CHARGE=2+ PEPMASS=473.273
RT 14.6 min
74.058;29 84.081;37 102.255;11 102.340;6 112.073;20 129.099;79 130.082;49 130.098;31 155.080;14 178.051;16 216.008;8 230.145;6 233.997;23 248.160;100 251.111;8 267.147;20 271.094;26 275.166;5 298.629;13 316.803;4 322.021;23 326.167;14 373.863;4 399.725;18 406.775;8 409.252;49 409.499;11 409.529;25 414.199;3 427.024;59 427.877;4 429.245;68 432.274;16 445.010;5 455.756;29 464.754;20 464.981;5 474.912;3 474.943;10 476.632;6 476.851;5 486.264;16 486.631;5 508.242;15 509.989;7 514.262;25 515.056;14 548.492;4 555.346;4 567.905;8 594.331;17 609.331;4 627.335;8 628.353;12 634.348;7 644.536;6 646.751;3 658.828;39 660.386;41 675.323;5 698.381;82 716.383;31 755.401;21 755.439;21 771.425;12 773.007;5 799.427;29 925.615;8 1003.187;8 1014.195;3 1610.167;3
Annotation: y(2)+ +TK at 248.160, y(4)+ +LA at 432.274, y(6)+ +VE at 660.386, b(4)+ at 514.262, b(5)+ +L at 627.335, b(6)+ +A at 698.381, b(7)+ +T at 799.427, y(2)-H2O+ at 230.145, b(5)-H2O+ at 609.331, a(4)+ at 486.264, precursor-NH3++ at 464.754, imm(K-NH3) at 84.081
Peptide call: ERVELATK, probability 0.90
Share of listed intensity explained: 28%
Bonds covered: 5 of 7
Protein: NADP-dependent oxidoreductase domain-containing protein (L484_022319, W9QJ44)
Precursor neutral mass: 944.531 Da
Stretches of unproven order: E1-R2, V3-E4

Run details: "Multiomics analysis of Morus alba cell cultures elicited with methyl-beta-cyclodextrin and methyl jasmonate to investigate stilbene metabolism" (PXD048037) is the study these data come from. Species of origin: Morus alba. Sample conditions: material: suspension culture cells; extract: total protein, phenol extraction, tryptic digest; time: 48 h. Protease: trypsin. Mass spectrometer 6550 iFunnel Q-TOF LC/MS, fragmentation CID.